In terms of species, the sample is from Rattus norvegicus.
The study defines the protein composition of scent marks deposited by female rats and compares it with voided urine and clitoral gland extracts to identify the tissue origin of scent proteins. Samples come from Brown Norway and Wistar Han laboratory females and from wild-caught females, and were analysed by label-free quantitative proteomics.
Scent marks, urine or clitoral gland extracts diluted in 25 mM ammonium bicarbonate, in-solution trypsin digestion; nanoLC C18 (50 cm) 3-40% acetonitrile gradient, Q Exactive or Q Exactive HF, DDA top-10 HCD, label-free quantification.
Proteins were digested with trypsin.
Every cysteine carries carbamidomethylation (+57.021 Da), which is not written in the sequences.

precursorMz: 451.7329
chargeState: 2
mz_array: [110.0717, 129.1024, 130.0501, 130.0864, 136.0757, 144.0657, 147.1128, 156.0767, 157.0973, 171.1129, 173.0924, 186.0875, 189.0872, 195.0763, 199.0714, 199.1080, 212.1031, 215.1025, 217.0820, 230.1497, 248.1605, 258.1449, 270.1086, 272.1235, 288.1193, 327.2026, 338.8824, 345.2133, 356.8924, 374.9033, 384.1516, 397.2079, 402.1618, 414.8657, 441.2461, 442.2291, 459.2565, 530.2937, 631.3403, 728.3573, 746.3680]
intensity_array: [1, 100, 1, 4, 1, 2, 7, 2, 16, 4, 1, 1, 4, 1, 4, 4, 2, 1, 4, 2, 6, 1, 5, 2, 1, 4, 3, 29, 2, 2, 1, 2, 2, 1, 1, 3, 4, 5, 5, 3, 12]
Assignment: GVDTANPTK
Confidence in the match: 99%
Competing matches: none
Modifications: none
Formula: C37H63N11O15
Calculated mass: 901.4505 Da
Precursor mass error: +0.8 ppm
Share of listed intensity explained: 92%
Backbone bonds with an ion: 7 of 8
Cleavage: one end was not made by the enzyme
Order not fixed by the main ion series: G1-V2
Peak annotations: 129.1024 is a2, 130.0864 is y1-17, 147.1128 is y1, 157.0973 is b2, 171.1129 is internal PT-28, 173.0924 is internal TA, 186.0875 is internal AN, 189.0872 is internal DT-28, 199.0714 is internal DT-18, 199.1080 is internal PT, 212.1031 is internal NP, 215.1025 is internal VD, 217.0820 is internal DT, 230.1497 is y2-18, 248.1605 is y2, 270.1086 is internal DTA-18, 272.1235 is b3, 288.1193 is internal DTA, 327.2026 is y3-18, 345.2133 is y3, 402.1618 is internal DTAN, 441.2461 is y4-18, 442.2291 is y4-17, 459.2565 is y4, 530.2937 is y5, 631.3403 is y6, 728.3573 is y7-18, 746.3680 is y7